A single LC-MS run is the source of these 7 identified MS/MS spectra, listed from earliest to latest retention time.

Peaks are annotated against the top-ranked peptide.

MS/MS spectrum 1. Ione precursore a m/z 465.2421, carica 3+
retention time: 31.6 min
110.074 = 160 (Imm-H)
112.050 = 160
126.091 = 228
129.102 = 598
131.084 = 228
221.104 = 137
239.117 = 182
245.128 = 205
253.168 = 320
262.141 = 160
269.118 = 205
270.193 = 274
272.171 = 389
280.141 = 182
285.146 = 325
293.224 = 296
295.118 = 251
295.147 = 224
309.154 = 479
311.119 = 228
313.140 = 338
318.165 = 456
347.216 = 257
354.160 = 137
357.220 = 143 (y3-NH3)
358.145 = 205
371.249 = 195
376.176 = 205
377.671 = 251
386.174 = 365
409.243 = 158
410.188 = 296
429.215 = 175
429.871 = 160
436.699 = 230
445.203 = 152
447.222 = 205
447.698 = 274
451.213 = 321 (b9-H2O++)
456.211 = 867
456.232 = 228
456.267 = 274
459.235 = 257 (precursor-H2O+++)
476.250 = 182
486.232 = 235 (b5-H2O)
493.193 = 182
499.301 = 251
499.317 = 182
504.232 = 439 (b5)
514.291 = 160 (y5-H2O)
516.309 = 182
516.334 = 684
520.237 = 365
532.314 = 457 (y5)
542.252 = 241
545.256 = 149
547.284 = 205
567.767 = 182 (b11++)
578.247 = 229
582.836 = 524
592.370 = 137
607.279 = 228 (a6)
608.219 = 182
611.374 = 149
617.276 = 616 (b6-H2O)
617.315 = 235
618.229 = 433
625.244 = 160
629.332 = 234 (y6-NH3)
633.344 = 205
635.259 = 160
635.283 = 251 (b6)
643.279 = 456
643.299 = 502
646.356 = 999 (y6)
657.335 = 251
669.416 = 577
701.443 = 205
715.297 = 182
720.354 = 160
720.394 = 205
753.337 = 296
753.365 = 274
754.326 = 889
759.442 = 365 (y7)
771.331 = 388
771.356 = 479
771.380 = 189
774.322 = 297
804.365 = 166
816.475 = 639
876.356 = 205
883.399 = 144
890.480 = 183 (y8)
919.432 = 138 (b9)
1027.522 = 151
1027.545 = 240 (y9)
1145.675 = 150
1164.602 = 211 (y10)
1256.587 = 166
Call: GATHHMINGTNLK
Confidence in the match: 99%

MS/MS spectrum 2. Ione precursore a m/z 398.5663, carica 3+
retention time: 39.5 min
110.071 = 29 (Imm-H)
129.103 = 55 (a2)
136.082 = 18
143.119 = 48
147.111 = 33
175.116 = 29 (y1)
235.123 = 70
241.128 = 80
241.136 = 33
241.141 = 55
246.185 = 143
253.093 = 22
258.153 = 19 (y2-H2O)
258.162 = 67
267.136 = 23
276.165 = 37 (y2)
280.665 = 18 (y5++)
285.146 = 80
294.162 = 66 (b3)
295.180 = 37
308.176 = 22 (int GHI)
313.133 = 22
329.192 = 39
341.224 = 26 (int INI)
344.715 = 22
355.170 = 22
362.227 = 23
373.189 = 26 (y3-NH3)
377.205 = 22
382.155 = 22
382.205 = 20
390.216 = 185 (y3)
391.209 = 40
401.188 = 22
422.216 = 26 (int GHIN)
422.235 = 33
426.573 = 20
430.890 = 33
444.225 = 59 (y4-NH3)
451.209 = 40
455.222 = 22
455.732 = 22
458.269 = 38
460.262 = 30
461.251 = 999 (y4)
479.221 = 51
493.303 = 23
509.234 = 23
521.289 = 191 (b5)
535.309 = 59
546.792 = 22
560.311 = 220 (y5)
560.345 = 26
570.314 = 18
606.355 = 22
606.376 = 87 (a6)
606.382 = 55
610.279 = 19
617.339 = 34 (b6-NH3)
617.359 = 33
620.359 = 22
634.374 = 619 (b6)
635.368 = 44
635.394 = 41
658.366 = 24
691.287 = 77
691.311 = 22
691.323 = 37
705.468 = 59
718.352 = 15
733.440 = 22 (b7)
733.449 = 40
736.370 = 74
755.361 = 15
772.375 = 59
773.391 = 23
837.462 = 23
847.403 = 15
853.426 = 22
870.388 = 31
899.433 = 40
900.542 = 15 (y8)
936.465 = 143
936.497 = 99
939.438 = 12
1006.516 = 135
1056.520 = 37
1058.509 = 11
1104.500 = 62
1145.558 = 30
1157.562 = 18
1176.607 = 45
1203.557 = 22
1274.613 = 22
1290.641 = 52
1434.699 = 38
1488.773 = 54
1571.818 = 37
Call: VGHINIVANTR
Confidence in the match: 99%

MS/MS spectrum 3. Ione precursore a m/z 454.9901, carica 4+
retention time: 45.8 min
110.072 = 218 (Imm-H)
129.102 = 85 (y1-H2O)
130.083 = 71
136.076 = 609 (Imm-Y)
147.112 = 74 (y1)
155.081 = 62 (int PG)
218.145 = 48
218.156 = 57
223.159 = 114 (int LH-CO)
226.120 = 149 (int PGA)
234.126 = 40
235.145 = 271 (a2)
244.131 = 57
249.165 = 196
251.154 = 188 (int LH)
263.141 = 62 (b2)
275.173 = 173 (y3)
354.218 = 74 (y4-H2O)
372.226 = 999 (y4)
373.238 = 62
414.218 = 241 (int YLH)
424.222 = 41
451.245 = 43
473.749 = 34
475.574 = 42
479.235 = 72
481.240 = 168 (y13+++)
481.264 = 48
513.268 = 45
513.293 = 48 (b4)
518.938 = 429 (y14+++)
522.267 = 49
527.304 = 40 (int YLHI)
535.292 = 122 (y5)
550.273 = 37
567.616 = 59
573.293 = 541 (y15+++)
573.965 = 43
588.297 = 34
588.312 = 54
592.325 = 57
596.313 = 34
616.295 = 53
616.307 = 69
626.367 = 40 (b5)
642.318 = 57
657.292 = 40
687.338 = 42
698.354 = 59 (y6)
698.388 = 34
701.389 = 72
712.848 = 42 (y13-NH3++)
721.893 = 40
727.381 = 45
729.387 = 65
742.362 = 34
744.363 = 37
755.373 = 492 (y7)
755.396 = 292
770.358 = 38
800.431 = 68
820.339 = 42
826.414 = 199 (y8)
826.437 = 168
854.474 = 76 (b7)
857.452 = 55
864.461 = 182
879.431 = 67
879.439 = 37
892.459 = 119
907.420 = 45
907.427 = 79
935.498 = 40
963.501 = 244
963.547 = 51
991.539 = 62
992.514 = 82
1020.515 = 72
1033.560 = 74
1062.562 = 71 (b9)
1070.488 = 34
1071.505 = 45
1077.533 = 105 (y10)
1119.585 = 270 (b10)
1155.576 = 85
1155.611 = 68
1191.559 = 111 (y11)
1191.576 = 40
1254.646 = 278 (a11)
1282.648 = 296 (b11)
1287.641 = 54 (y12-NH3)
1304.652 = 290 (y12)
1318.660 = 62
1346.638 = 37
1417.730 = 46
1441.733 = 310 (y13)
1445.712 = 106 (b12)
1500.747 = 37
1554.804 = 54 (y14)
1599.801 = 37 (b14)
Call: VYLHINNHAGYYPGAK
Confidence in the match: 99%

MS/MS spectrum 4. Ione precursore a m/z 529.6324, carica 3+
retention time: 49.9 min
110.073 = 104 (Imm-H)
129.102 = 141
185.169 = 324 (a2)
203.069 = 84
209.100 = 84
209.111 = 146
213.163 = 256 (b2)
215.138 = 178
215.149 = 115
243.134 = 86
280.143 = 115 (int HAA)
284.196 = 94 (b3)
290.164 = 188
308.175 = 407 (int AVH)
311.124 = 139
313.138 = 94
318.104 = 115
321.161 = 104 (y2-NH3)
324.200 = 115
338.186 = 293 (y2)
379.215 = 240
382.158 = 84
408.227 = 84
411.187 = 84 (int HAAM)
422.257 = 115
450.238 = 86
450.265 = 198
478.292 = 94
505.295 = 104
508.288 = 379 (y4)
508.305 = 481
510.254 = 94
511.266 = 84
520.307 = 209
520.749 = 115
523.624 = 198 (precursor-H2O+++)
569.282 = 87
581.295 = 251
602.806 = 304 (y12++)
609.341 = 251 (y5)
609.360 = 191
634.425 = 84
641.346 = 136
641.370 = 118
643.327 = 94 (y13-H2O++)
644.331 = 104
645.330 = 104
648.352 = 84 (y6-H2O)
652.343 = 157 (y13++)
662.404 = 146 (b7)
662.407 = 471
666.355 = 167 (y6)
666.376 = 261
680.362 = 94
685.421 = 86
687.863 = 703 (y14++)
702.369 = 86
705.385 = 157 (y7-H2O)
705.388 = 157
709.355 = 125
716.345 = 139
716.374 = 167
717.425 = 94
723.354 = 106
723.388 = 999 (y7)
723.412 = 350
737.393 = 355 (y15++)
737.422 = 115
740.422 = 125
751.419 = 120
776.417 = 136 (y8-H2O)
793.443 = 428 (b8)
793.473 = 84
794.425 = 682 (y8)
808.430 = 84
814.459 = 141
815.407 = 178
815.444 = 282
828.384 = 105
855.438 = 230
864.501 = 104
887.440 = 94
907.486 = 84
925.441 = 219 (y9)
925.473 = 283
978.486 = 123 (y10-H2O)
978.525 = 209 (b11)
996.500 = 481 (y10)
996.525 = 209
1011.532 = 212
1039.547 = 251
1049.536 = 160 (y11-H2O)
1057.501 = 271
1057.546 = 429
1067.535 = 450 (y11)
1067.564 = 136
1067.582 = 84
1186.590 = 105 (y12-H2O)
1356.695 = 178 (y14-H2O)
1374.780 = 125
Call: IVAVHAAMAGGTGLYR
Confidence in the match: 90%

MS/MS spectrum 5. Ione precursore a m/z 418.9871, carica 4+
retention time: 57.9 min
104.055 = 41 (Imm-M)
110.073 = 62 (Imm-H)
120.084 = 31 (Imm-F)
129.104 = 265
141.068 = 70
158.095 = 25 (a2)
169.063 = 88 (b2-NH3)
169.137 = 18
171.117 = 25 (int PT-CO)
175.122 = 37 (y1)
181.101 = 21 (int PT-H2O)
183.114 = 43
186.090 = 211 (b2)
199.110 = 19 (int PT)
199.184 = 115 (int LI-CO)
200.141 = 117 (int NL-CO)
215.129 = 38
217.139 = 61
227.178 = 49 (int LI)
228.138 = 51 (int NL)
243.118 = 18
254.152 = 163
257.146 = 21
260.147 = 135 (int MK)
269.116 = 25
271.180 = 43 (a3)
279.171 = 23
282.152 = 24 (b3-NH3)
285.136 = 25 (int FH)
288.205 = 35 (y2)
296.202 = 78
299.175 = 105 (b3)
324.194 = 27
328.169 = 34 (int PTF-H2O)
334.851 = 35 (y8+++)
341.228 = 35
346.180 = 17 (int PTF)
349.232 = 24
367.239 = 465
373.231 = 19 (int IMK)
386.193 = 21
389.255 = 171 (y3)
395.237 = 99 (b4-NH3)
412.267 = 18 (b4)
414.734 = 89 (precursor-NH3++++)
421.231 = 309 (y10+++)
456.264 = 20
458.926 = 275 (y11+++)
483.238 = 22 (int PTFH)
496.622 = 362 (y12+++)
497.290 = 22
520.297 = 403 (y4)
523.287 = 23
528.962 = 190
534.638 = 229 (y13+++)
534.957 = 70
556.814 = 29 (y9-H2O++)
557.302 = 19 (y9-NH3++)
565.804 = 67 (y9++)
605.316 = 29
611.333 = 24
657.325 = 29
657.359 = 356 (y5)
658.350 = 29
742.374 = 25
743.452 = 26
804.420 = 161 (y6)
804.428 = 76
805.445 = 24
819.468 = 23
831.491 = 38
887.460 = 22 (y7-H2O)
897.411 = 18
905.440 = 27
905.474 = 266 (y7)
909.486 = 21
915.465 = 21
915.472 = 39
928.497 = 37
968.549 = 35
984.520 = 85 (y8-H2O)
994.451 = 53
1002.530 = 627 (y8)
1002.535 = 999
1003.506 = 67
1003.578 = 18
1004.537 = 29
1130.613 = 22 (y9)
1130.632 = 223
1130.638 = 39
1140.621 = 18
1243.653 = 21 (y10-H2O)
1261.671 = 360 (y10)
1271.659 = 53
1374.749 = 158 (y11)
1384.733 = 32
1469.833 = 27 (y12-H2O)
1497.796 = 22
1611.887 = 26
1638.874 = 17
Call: ANLIMKPTFHMTIR
Confidence in the match: 99%

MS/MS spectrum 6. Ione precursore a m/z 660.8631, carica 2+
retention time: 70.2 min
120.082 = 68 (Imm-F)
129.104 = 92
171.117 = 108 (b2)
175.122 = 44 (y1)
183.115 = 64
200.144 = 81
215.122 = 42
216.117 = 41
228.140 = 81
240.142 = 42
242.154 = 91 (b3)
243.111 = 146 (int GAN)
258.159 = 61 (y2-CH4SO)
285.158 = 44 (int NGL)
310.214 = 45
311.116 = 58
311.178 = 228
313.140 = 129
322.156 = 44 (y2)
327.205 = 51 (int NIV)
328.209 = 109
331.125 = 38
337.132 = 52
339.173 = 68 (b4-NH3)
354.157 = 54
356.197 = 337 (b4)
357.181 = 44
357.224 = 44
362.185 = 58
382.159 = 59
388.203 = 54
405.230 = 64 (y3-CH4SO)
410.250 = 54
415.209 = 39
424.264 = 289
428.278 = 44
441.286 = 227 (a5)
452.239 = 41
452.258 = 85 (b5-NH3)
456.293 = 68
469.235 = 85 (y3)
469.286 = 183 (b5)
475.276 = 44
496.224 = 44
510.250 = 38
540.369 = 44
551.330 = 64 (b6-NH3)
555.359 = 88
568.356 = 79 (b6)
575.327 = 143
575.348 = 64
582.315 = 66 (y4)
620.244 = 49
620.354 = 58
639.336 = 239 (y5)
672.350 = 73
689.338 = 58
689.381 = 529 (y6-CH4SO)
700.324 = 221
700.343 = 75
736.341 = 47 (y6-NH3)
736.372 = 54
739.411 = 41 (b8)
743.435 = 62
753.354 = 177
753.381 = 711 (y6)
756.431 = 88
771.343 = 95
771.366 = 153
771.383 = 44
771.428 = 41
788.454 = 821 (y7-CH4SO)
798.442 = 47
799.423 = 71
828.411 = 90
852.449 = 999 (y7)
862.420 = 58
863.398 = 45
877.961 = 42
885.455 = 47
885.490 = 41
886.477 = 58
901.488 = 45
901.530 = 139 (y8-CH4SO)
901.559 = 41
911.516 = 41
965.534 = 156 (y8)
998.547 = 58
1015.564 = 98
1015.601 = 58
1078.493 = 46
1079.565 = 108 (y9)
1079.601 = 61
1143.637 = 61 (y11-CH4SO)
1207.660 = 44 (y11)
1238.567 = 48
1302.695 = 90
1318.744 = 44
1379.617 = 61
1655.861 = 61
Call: LGANIVNGLFM(ox)R
Confidence in the match: 99%

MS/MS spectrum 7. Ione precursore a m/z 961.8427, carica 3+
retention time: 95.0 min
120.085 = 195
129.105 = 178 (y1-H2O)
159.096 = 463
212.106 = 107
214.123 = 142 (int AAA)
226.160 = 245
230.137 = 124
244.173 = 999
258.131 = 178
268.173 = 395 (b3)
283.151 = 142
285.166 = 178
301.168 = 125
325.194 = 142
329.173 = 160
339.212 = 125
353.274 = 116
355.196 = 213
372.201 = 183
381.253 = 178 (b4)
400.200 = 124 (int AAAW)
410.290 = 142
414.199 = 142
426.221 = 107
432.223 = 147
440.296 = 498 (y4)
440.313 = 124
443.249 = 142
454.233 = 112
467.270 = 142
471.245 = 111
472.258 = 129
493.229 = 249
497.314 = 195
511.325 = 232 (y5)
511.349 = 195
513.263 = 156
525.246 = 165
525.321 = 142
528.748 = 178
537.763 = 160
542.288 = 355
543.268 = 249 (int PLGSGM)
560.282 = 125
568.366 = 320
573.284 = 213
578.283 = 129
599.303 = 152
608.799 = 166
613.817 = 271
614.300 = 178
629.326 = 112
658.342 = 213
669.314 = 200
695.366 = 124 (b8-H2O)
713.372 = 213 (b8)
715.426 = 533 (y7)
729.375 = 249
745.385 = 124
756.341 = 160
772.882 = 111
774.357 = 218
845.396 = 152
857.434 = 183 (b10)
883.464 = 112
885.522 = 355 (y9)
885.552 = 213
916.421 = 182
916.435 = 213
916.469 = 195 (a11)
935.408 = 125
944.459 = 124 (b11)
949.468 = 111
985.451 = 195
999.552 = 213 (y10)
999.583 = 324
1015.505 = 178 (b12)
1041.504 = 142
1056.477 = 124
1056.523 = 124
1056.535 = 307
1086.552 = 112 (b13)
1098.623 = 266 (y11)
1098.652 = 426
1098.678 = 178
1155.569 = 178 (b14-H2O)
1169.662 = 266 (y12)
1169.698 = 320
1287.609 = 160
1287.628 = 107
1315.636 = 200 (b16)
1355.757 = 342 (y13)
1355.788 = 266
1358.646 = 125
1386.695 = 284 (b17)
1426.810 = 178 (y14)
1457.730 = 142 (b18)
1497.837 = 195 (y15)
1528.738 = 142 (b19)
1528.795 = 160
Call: GLPLGSGMGSSAASAAAAAWAVNGLFGAPVPK
Confidence in the match: 90%

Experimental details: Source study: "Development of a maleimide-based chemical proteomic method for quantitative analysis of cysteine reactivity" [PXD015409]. Organism(s): Chlamydomonas reinhardtii. Experimental condition: strain: CC-2895 6145c mt-; genotype: wild type; material: cells; medium: Tris-acetate-phosphate (TAP); time: mid-log phase; treatment: N-propargylmaleimide labelling. Protease: trypsin. The mass spectrometer used for acquisition was TripleTOF 5600.